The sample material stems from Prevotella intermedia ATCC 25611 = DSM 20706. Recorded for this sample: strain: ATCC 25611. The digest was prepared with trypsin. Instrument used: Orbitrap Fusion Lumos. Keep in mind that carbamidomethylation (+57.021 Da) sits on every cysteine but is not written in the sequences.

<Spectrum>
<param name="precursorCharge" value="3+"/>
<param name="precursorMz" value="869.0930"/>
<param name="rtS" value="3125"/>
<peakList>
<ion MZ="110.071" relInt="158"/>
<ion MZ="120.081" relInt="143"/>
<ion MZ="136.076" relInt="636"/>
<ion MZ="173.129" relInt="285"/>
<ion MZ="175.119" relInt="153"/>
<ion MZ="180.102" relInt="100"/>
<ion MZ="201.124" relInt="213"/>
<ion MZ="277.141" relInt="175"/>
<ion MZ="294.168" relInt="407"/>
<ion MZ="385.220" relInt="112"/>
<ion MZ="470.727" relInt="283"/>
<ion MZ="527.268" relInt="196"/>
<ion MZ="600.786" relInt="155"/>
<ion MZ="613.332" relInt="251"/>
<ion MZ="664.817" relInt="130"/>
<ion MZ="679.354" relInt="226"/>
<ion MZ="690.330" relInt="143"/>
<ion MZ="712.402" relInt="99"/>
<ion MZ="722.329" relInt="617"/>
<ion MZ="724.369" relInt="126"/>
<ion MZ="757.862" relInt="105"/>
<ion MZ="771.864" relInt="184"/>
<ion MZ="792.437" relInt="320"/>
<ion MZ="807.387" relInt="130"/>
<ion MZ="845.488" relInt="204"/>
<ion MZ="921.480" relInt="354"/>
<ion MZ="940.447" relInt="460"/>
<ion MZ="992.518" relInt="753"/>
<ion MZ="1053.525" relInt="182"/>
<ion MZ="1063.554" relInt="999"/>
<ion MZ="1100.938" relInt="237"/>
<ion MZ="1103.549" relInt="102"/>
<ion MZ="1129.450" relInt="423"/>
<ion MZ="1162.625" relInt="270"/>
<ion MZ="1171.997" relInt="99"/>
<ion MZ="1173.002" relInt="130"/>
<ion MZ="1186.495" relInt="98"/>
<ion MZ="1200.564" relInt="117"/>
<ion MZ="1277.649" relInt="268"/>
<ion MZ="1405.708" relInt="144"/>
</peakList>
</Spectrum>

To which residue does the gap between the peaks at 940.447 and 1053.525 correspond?
The gap amounts to 113.078; the matching residue is leucine or isoleucine (L/I) at residue mass 113.084.

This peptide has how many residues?
It contains 21 residues.

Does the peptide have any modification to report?
Yes. Mods: oxidation on M9.

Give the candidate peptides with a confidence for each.
HRPFWTDLM(ox)QDVAAELNNYIR, 99%

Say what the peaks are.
[(110.07, "imm H"), (120.08, "imm F"), (136.08, "imm Y"), (175.12, "y(1)"), (277.14, "b(2)-NH3"), (294.17, "b(2)"), (470.73, "b(7)++"), (527.27, "b(8)++"), (600.79, "b(9)++"), (664.82, "b(10)++"), (679.35, "y(5)"), (722.33, "b(11)++"), (724.37, "b(5)"), (771.86, "b(12)++"), (792.44, "y(6)"), (807.39, "b(13)++"), (921.48, "y(7)"), (940.45, "b(7)"), (992.52, "y(8)"), (1053.53, "b(8)"), (1063.55, "y(9)"), (1162.63, "y(10)"), (1200.56, "b(9)"), (1277.65, "y(11)"), (1405.71, "y(12)")]

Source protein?
AI-2E family transporter (CUC04_01120, A0A2G9IEE3), residues 195 to 215; number of other genes with the same peptide: 12.